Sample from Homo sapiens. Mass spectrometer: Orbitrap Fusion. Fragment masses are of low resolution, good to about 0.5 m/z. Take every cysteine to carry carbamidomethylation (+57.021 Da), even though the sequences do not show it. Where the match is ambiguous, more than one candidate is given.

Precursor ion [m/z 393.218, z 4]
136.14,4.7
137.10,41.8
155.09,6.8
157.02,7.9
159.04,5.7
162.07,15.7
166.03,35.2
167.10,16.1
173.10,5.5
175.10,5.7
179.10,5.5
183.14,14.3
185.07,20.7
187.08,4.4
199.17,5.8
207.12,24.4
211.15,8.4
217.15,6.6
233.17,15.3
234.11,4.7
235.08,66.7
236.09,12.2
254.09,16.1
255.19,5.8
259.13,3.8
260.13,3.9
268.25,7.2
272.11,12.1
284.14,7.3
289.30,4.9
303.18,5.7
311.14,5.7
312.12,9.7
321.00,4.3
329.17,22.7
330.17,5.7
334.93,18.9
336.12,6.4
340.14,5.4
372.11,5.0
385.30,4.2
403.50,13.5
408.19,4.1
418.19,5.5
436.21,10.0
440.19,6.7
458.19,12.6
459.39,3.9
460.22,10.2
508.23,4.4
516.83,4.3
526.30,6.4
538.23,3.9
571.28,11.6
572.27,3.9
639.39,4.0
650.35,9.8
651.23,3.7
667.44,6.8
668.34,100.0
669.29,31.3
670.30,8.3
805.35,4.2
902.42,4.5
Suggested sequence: FK(+8)PSSLPHPLEGSR(+10), probability 0.99
PTMs: a heavy SILAC label on K2 and a heavy SILAC label on R14
Calculated mass: 1568.8430 Da
Matched intensity: 44%
Bonds covered: 9 of 13
Protein match: Opioid growth factor receptor (OGFR, Q9NZT2)
Taxon: Homo sapiens
Observed mass: 1568.843 Da
Fragment annotation: [(185.07, "y1"), (235.08, "b4++"), (254.09, "y2-H2O"), (272.11, "y2"), (284.14, "b2"), (311.14, "y3-H2O"), (312.12, "y3-NH3"), (329.17, "y3"), (334.93, "b6++ or y6++"), (403.50, "y7++"), (458.19, "y4"), (508.23, "y9++"), (538.23, "b5-NH3"), (571.28, "y5"), (572.27, "y5 isotope"), (668.34, "y6 or b6"), (805.35, "y7")]